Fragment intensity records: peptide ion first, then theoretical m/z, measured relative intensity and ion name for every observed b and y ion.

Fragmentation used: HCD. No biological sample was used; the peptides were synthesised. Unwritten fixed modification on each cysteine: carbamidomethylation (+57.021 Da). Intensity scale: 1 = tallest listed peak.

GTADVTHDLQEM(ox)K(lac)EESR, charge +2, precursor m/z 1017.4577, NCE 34
159.08 = 0.25 <b2>
175.12 = 1.00 <y1>
230.11 = 0.28 <b3>
262.15 = 0.46 <y2>
345.14 = 0.64 <b4>
444.21 = 0.33 <b5>
682.32 = 0.28 <b7>
720.35 = 0.37 <y5>
745.33 = 0.45 <y11^2>
797.34 = 0.50 <b8>
845.39 = 0.55 <y13^2>
1237.57 = 0.39 <y9>
1489.66 = 0.49 <y11>

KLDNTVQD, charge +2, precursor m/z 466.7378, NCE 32
242.19 = 0.10 <b2>
262.10 = 0.16 <y2>
286.66 = 0.07 <b5^2>
336.19 = 0.03 <b6^2>
357.21 = 0.29 <b3>
471.26 = 0.21 <b4>
572.30 = 1.00 <b5>
671.37 = 0.29 <b6>

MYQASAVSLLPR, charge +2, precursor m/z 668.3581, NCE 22
175.12 = 0.03 <y1>
272.17 = 0.73 <y2>
295.11 = 0.36 <b2>
385.26 = 0.44 <y3>
423.17 = 0.64 <b3>
494.21 = 0.42 <b4>
498.34 = 0.19 <y4>
521.31 = 0.60 <y10^2>
581.24 = 0.16 <b5>
585.37 = 0.81 <y5>
602.84 = 0.20 <y11^2>
652.28 = 0.23 <b6>
684.44 = 0.67 <y6>
751.34 = 0.27 <b7>
755.48 = 0.50 <y7>
838.38 = 0.07 <b8>
842.51 = 0.94 <y8>
913.55 = 1.00 <y9>
951.46 = 0.09 <b9>
1041.61 = 0.47 <y10>
1064.54 = 0.20 <b10>
1204.67 = 0.05 <y11>

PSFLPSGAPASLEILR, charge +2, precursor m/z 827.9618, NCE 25
175.12 = 0.02 <y1>
185.09 = 0.03 <b2>
332.16 = 0.29 <b3>
445.24 = 0.33 <b4>
542.30 = 0.02 <b5>
605.84 = 0.16 <y12^2>
629.33 = 0.01 <b6>
662.39 = 0.08 <y13^2>
686.35 = 0.01 <b7>
757.39 = 0.09 <b8>
898.54 = 0.17 <y8>
969.57 = 0.02 <y9>
1026.59 = 0.05 <y10>
1113.63 = 0.05 <y11>
1210.68 = 1.00 <y12>
1323.76 = 0.03 <y13>
1470.83 = 0.02 <y14>

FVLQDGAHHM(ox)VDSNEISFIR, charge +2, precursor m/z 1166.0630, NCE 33
175.12 = 0.81 <y1>
247.14 = 0.68 <b2>
288.20 = 0.23 <y2>
435.27 = 0.22 <y3>
522.30 = 0.25 <y4>
635.39 = 0.30 <y5>
731.37 = 0.27 <b7>
868.43 = 0.20 <b8>
965.51 = 1.00 <y8>
1005.49 = 0.25 <b9>
1080.53 = 0.51 <y9>
1179.60 = 0.40 <y10>

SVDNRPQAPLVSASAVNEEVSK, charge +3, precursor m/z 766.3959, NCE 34
147.11 = 0.09 <y1>
187.11 = 0.26 <b2>
234.14 = 0.23 <y2>
302.13 = 0.04 <b3>
333.21 = 0.16 <y3>
399.20 = 0.04 <b7^2>
402.71 = 0.02 <y7^2>
434.72 = 0.17 <b8^2>
462.26 = 0.19 <y4>
481.74 = 0.02 <y9^2>
483.24 = 0.39 <b9^2>
539.79 = 0.31 <b10^2>
572.28 = 0.17 <b5>
589.32 = 0.10 <b11^2>
591.30 = 0.12 <y5>
632.84 = 0.09 <b12^2>
668.35 = 0.03 <b13^2>
705.34 = 0.54 <y6>
797.39 = 0.19 <b7>
804.41 = 0.59 <y7>
868.43 = 1.00 <b8>
875.45 = 0.38 <y8>
962.48 = 0.76 <y9>
965.48 = 0.02 <b9>
998.53 = 0.03 <y19^2>
1033.52 = 0.34 <y10>
1056.04 = 0.09 <y20^2>
1078.56 = 0.86 <b10>
1120.55 = 0.70 <y11>
1177.63 = 0.30 <b11>
1219.62 = 0.21 <y12>
1264.66 = 0.05 <b12>
1332.70 = 0.04 <y13>
1335.70 = 0.03 <b13>
1429.75 = 0.03 <y14>
1493.77 = 0.02 <b15>

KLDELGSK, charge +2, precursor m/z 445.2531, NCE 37
147.11 = 1.00 <y1>
234.14 = 0.48 <y2>
291.17 = 0.91 <y3>
404.25 = 0.57 <y4>
486.26 = 0.04 <b4>
533.29 = 0.35 <y5>
648.32 = 0.87 <y6>
743.39 = 0.13 <b7>
761.40 = 0.74 <y7>

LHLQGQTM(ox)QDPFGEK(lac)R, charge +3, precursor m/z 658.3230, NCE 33
175.12 = 0.09 <y1>
251.15 = 0.28 <b2>
354.69 = 0.01 <y5^2>
364.23 = 0.13 <b3>
375.24 = 0.11 <y2>
389.71 = 0.02 <b7^2>
403.21 = 0.19 <y6^2>
492.29 = 0.09 <b4>
504.28 = 0.02 <y3>
549.31 = 0.03 <b5>
561.30 = 0.26 <y4>
584.77 = 0.01 <b10^2>
633.30 = 0.01 <b11^2>
677.37 = 0.11 <b6>
708.37 = 0.17 <y5>
778.42 = 0.08 <b7>
805.42 = 1.00 <y6>
920.45 = 0.11 <y7>
925.46 = 0.04 <b8>
1048.51 = 0.10 <y8>
1053.51 = 0.02 <b9>
1168.54 = 0.05 <b10>
1195.54 = 0.01 <y9>

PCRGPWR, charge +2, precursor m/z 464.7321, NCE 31
175.12 = 1.00 <y1>
258.09 = 0.14 <b2>
336.19 = 0.15 <y5^2>
377.68 = 0.18 <b6^2>
414.19 = 0.19 <b3>
416.21 = 0.19 <y6^2>
458.25 = 0.08 <y3>
471.21 = 0.07 <b4>
515.27 = 0.65 <y4>
754.35 = 0.43 <b6>
831.40 = 0.04 <y6>

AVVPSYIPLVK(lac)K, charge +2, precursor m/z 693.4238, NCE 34
147.11 = 0.03 <y1>
171.11 = 0.49 <b2>
270.18 = 0.07 <b3>
347.23 = 0.20 <y2>
367.23 = 0.01 <b4>
446.30 = 0.10 <y3>
558.84 = 0.16 <y9^2>
559.38 = 0.03 <y4>
608.37 = 0.01 <y10^2>
656.43 = 1.00 <y5>
769.52 = 0.12 <y6>
932.58 = 0.12 <y7>
1019.61 = 0.19 <y8>
1116.67 = 0.37 <y9>
1215.73 = 0.02 <y10>

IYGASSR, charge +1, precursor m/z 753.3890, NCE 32
175.12 = 0.91 <y1>
262.15 = 0.24 <y2>
277.15 = 0.18 <b2>
334.18 = 1.00 <b3>
405.21 = 0.28 <b4>
477.24 = 0.17 <y5>
640.30 = 0.15 <y6>

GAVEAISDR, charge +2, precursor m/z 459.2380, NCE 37
129.07 = 0.10 <b2>
175.12 = 0.49 <y1>
228.13 = 0.16 <b3>
290.15 = 0.05 <y2>
357.18 = 0.03 <b4>
377.18 = 0.34 <y3>
490.26 = 0.40 <y4>
561.30 = 1.00 <y5>
690.34 = 1.00 <y6>
789.41 = 0.15 <y7>